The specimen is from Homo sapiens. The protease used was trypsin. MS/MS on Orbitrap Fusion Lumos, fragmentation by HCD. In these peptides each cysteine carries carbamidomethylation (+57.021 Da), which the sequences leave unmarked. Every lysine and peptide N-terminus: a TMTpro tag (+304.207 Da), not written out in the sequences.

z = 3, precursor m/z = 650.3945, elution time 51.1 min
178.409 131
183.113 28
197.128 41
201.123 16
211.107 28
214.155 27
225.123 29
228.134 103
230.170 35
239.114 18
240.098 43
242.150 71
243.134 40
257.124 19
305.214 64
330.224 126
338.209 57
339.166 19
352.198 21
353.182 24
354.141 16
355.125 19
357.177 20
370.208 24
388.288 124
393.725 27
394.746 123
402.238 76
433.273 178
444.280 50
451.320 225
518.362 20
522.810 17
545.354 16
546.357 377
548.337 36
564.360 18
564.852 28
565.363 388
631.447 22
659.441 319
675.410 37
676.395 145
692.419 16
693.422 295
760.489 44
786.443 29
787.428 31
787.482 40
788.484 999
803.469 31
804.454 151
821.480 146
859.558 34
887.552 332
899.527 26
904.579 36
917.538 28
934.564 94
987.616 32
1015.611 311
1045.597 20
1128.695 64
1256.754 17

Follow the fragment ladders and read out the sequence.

With m/z 650.3945 and charge 3+, the precursor has a neutral mass of 1948.162 Da.

y series (read from the C-terminus; start 19.018, water plus a proton):
y1 451.320: +432.302 = K(+304.21)
y2 565.363: +114.043 = N
y3 693.422: +128.059 = Q
y4 821.480: +128.058 = Q
y5 934.564: +113.084 = L/I
MH+ exceeds the last y ion by 1014.60, corresponding to a gap of unknown composition

With a proton (1.007) as the starting point, the b ladder from the N-terminus reads:
b1 433.273: +432.266 = Q with the terminal +304.21
b2 546.357: +113.084 = L/I
b3 659.441: +113.084 = L/I
b4 788.484: +129.043 = E
b5 887.552: +99.068 = V
b6 1015.611: +128.059 = Q
b7 1128.695: +113.084 = L/I
b8 1256.754: +128.059 = Q
Delta (MH+ - H2O - last b): 674.40 = a gap of unknown composition

We match the spectrum to QLLEVQLQQNK, calculated mass 1948.160 Da. The mass differences alone cannot distinguish L from I.

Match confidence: 0.99
Labelled peaks:
m/z 214.16: internal-QL-CO
m/z 225.12: internal-LE-H2O
m/z 228.13: internal-VQ
m/z 242.15: internal-QL
m/z 243.13: internal-LE
m/z 257.12: internal-QQ
m/z 305.21: cleaved tag
m/z 339.17: internal-EVQ-H2O
m/z 357.18: internal-EVQ
m/z 370.21: internal-QLQ
m/z 433.27: b1
m/z 451.32: y1
m/z 518.36: a2
m/z 546.36: b2
m/z 548.34: y2-NH3
m/z 565.36: y2
m/z 631.45: a3
m/z 659.44: b3
m/z 675.41: y3-H2O
m/z 676.40: y3-NH3
m/z 693.42: y3
m/z 760.49: a4
m/z 788.48: b4
m/z 803.47: y4-H2O
m/z 804.45: y4-NH3
m/z 821.48: y4
m/z 859.56: a5
m/z 887.55: b5
m/z 917.54: y5-NH3
m/z 934.56: y5
m/z 987.62: a6
m/z 1015.61: b6
m/z 1045.60: y6-NH3
m/z 1128.70: b7
m/z 1256.75: b8